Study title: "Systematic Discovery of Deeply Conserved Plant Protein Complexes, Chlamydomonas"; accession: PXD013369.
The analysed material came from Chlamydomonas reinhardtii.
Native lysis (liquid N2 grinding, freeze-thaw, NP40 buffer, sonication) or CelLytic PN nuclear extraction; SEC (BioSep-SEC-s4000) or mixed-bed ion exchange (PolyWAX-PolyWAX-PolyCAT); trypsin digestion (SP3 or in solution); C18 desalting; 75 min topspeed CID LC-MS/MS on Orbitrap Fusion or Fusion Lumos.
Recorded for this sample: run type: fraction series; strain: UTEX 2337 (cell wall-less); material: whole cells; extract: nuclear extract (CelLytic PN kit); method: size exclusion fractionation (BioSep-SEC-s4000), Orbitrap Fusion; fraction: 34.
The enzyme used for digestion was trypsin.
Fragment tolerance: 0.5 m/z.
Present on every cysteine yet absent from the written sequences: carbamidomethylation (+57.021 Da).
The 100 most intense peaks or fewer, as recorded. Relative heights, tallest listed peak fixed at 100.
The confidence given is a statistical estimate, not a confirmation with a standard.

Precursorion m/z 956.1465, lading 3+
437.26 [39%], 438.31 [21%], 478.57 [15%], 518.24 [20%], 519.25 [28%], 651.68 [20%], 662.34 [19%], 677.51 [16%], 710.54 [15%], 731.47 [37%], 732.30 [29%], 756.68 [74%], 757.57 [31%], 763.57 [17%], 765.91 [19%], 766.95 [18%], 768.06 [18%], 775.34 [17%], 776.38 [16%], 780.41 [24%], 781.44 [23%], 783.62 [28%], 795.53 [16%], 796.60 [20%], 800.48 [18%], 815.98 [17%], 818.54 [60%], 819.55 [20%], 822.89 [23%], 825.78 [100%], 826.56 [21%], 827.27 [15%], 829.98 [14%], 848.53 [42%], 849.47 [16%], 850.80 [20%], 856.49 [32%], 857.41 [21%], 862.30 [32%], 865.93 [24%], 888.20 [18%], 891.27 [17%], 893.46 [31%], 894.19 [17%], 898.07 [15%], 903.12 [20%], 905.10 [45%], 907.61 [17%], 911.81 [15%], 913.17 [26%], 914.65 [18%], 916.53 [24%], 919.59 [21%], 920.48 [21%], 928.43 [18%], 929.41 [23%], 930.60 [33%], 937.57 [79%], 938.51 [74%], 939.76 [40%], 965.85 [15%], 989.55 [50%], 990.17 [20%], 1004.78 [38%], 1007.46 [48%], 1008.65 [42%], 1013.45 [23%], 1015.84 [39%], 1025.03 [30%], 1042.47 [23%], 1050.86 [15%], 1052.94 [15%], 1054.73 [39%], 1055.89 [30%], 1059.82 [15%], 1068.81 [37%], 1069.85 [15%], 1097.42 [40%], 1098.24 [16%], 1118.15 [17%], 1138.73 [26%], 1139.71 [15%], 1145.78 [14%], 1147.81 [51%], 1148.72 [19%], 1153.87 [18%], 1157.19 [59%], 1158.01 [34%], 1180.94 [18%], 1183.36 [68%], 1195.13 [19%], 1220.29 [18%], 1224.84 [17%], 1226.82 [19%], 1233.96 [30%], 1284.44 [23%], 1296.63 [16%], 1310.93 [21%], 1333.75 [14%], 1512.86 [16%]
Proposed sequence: GLETTATYDKQTQEFVVHSPTLTATK, very high
Mods: none | Calculated monoisotopic mass: 2865.4396 Da | Error: -7.7 ppm | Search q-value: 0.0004 | Protein's organism: Chlamydomonas reinhardtii | Measured neutral mass: 2865.418 Da | Residues whose order the peaks leave open: G1-E3, D9-K10, T12-F15, P20-K26
Annotated peaks: y25^3 or y9-18 (937.57) | y21^2 (1183.36) | y8 (818.54) | y20^2 (1147.81) | y19^2 (1097.42) | y10 (1054.73) | y18^2 (1015.84) | b19^2 (1068.81) | y7 (731.47) | b18^2 (1025.03) | y10 iso1 (1055.89) | y22^2 (1233.96) | y23^2 (1284.44) | y8 iso1 (819.55) | y11 (1153.87) | y8-18 (800.48) | y16^2 (894.19) | y9^2 (478.57) | y15^2 (829.98)